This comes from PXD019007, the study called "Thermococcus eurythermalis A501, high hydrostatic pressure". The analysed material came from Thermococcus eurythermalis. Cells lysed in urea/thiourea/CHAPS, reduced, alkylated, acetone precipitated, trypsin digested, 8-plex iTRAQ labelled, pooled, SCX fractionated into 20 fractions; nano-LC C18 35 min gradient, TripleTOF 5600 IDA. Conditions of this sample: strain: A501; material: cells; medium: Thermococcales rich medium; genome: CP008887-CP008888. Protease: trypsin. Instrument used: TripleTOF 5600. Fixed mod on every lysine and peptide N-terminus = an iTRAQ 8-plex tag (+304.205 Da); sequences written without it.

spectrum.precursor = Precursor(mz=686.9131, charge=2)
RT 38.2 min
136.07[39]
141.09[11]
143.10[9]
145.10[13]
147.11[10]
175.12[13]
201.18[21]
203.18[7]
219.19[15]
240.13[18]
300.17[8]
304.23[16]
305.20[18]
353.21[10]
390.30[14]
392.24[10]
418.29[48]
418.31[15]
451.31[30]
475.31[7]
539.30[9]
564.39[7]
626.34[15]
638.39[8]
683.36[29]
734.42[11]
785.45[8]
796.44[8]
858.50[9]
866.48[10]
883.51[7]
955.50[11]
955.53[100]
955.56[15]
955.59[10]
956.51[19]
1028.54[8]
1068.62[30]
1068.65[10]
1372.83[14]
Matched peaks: 175.12 [y1 +R], 955.53 [y8], 418.29 [b1 +L], 390.30 [a1], 1372.83 [precursor], 240.13 [int. PAA]
Best hit: LPAALWIER
Reliability: 0.90
Modified residues: only the fixed ones
Formula: C58[13C]7H105N16[15N]O15
Monoisotopic mass: 1371.8181 Da
Mass error: -4.7 ppm
Share of listed intensity explained: 31%
Bonds covered: 2 of 8
Protein: Hydrogenase 3 large subunit (hycE, A0A097QTY4)
Residues: 143-151
Taxon: Thermococcus eurythermalis
Observed mass: 1371.812 Da
Stretches of unproven order: P2-E8